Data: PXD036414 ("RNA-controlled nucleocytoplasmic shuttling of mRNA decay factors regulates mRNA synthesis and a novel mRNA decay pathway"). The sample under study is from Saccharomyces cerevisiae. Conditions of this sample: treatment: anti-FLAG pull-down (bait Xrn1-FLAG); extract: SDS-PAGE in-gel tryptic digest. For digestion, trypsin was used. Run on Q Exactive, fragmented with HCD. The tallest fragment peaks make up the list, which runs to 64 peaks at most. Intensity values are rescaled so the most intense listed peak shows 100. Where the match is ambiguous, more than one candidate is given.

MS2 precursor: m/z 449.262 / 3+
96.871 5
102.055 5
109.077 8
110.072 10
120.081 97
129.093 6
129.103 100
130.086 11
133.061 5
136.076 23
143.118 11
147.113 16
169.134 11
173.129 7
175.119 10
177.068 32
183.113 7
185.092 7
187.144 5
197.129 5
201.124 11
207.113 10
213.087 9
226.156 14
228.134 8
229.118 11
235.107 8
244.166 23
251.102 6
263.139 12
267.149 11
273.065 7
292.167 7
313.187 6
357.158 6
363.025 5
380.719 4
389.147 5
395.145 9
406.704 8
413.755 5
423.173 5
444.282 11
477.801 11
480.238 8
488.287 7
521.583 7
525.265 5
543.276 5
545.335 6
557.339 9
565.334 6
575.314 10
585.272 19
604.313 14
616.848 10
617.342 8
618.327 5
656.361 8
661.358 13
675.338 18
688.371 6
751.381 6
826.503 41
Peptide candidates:
- IDYKPALTSLPK (almost certain, 99%)
Modified residues: none
Calculated monoisotopic mass: 1344.7653 Da
Matched intensity: 37%
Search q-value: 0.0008
Protein: Alcohol O-acetyltransferase 2 (ATF2, P53296)
Location: 249-260
Taxon: Saccharomyces cerevisiae
Observed mass: 1344.764 Da
Order not fixed by the main ion series: P5-A6, S9-L10
Fragment assignments:
129.103  y1-H2O+
130.086  y1-NH3+
136.076  immonium Y
147.113  y1+
201.124  a2+
226.156  y2-H2O+
229.118  b2+
244.166  y2+
413.755  y8++
444.282  y4+
477.801  y9++
545.335  y5+
616.848  y11++
688.371  b6+
826.503  y8+